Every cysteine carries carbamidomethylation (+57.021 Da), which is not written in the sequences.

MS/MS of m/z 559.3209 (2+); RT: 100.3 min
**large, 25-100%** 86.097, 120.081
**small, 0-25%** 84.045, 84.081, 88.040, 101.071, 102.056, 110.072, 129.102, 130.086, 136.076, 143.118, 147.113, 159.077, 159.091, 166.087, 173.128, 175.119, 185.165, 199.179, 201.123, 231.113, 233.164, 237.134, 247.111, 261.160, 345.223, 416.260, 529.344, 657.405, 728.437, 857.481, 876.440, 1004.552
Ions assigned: 175.119 -> y1 | 345.223 -> y3 | 416.260 -> y4 | 529.344 -> y5 | 657.405 -> y6 | 728.437 -> y7 | 857.481 -> y8 | 1004.552 -> y9 | 261.160 -> b2 | 233.164 -> a2 | 84.045 -> E-H2O immonium | 86.097 -> L/I immonium | 101.071 -> Q immonium | 102.056 -> E immonium | 120.081 -> F immonium
Peptide: IFEAQIAGLR
Chance of being right: 0.99
Formula: C51H84N14O14; Calculated monoisotopic mass: 1116.6291 Da; Error: -1.7 ppm; Bond coverage: 8 of 9; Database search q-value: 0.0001; Protein: Keratin, type II cytoskeletal 7 (Krt7, Q9DCV7); Location: 134-143; Species: Mus musculus; Neutral mass: 1116.627 Da; Order not fixed by the main ion series: G8-L9

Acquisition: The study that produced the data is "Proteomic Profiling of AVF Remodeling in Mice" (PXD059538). Species of origin: Mus musculus. Experimental condition: material: inferior vena cava tissue; time: postoperative day 7. Peptides were produced with trypsin as the protease. Run on Q Exactive HF.